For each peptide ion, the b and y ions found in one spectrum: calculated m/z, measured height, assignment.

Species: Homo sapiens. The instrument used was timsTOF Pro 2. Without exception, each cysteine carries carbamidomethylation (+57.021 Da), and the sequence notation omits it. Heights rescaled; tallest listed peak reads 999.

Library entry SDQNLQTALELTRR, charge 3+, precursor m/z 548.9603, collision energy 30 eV
331.220		281 "y2"
429.761		388 "y7^2+"
445.168		213 "b4"
480.285		882 "y8^2+"
544.315		999 "y9^2+"
545.352		432 "y4"
600.857		223 "y10^2+"
657.878		485 "y11^2+"
721.907		567 "y12^2+"
779.421		383 "y13^2+"
858.516		301 "y7"
959.563		383 "y8"

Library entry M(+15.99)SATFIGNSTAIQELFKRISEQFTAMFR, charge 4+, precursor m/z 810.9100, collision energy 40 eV
453.228		526 "y3"
554.228		408 "b5"
757.401		999 "y12^2+"
772.381		408 "y6"
830.935		539 "y13^2+"
951.998		427 "y15^2+"
1016.028		309 "y16^2+"
1029.482		342 "y8"
1072.570		585 "y17^2+"
1108.088		388 "y18^2+"
1158.612		624 "y19^2+"
1202.128		342 "y20^2+"
1259.150		388 "y21^2+"
1287.660		545 "y22^2+"

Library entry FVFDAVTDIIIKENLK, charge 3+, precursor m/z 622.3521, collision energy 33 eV
247.144		223 "b2"
260.197		302 "y2"
372.734		331 "y6^2+"
374.240		189 "y3"
394.213		147 "b3"
429.276		344 "y7^2+"
485.818		526 "y8^2+"
503.282		455 "y4"
509.239		281 "b4"
580.277		79 "b5"
593.856		555 "y10^2+"
631.377		597 "y5"
643.390		528 "y11^2+"
678.909		308 "y12^2+"
679.345		192 "b6"
736.422		415 "y13^2+"
744.461		373 "y6"
809.956		999 "y14^2+"
857.545		647 "y7"
859.490		216 "y15^2+"
859.972		239 "b15^2+"
895.420		63 "b8"
970.630		415 "y8"
1085.656		350 "y9"
1186.704		639 "y10"
1285.773		155 "y11"
1356.810		197 "y12"